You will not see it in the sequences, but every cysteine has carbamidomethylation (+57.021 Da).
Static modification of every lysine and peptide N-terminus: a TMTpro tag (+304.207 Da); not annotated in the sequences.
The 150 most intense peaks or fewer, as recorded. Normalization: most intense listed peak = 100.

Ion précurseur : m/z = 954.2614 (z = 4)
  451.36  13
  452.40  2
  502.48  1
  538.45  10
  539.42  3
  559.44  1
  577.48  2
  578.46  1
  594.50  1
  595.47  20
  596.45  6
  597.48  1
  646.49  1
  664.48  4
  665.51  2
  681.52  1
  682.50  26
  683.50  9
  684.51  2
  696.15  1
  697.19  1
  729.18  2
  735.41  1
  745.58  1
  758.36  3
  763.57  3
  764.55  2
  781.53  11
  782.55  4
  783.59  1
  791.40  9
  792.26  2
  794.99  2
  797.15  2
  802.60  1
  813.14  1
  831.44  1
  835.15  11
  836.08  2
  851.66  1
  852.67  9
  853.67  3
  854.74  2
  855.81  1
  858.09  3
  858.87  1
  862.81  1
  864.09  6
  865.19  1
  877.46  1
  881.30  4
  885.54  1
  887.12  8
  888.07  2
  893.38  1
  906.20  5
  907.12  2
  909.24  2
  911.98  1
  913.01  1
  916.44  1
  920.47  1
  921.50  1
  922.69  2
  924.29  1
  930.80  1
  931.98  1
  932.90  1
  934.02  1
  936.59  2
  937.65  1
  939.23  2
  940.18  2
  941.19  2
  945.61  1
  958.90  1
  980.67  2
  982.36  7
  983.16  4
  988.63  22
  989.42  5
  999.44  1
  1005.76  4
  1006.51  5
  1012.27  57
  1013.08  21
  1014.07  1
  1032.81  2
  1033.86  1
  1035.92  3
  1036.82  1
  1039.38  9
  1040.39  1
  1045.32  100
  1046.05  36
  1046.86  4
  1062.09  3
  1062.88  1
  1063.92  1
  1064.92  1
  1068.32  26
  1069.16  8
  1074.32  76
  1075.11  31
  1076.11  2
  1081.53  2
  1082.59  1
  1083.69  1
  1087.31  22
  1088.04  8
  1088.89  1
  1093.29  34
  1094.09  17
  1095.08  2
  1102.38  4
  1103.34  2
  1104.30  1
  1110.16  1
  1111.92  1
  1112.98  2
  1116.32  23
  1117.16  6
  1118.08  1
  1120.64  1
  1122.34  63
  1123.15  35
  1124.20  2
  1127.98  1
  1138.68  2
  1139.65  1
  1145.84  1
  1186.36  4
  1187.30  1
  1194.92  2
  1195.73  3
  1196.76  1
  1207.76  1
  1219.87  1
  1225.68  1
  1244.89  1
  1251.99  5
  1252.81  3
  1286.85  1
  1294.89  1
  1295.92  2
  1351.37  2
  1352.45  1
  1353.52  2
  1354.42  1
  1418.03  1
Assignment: FCKYEHDDIVSTVSVLSSGTQAVSGSK, probability 99%
Elemental formula: C148[13C]21H272N36[15N]6O54S
Calculated mass: 3813.0076 Da
Error: +2.3 ppm
Bonds covered: 9 of 26
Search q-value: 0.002
Protein's organism: Homo sapiens
Observed mass: 3813.016 Da
Peak identities: y1 (451.36), y2 (538.45), y2 isotope (539.42), y3-H2O (577.48), y3 (595.47), y3 isotope (596.45), y4-H2O (664.48), y4 (682.50), y4 isotope (683.50), y5 (781.53), y5 isotope (782.55), b16 3+ (835.15), y6 or b8 2+ (852.67), b21 3+ (988.63), b22 3+ (1012.27), b23 3+ (1045.32), b24 3+ (1074.32), b25 3+ or b13-H2O 2+ (1093.29), b13 2+ (1102.38), y9 (1138.68), y9 isotope (1139.65), b16 2+ (1251.99)

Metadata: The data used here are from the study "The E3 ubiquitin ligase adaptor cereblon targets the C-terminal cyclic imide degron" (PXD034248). The sample is from Homo sapiens. Digestion enzyme: trypsin. Ions fragmented via CID. Low-resolution MS/MS; allow 0.5 m/z on fragment masses.